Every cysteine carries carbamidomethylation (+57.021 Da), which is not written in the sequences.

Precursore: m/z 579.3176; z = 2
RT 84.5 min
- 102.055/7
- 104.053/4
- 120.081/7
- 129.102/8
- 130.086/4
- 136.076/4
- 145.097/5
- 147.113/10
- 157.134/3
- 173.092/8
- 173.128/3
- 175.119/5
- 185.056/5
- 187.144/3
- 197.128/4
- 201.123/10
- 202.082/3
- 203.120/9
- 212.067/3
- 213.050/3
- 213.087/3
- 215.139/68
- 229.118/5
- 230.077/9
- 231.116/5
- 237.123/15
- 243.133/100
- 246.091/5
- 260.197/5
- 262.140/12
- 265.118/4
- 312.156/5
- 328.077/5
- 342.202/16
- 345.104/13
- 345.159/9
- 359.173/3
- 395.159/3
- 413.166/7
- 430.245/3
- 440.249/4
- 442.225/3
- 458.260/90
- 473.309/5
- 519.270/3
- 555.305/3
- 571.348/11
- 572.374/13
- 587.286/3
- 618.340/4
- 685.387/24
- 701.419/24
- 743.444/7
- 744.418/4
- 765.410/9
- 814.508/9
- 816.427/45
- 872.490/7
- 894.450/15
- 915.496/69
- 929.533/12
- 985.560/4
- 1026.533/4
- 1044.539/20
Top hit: IEVMNIPVDK (prob. 0.99)
PTMs: none | Calculated monoisotopic mass: 1156.6162 Da | Explained intensity: 70% | Bond coverage: 8 of 9 | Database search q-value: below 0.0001 | Precursor neutral mass: 1156.621 Da | Stretches of unproven order: P7-V8
Matched peaks: y1 +K = 147.113, y2 +D = 262.140, y4 +PV = 458.260, y5 +I = 571.348, y6 +N = 685.387, y7 +M = 816.427, y8 +V = 915.496, y9 +E = 1044.539, b2 +IE = 243.133, b3 +V = 342.202, b5 +MN = 587.286, y1-H2O = 129.102, y1-NH3 = 130.086, y4-H2O = 440.249, y9-H2O = 1026.533, a2 = 215.139, int. PV = 197.128, int. EV-CO = 201.123, int. VM-CO = 203.120, int. EV = 229.118, int. VM = 231.116, int. MN = 246.091, int. PVD = 312.156, int. VMN = 345.159, int. MNI = 359.173, imm E = 102.055, imm M = 104.053
Apparently also in the isolation window: DNDLEVNVLK, charge 2, m/z 579.80; its peaks: b2 = 230.077, y2 = 260.197, b3 = 345.104, y4 = 473.309, y5 = 572.374, y6 = 701.419, y7 = 814.508, y8 = 929.533

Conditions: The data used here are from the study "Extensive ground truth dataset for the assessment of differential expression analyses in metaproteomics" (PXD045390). Digested with trypsin. Acquisition: HCD on Orbitrap Exploris 480.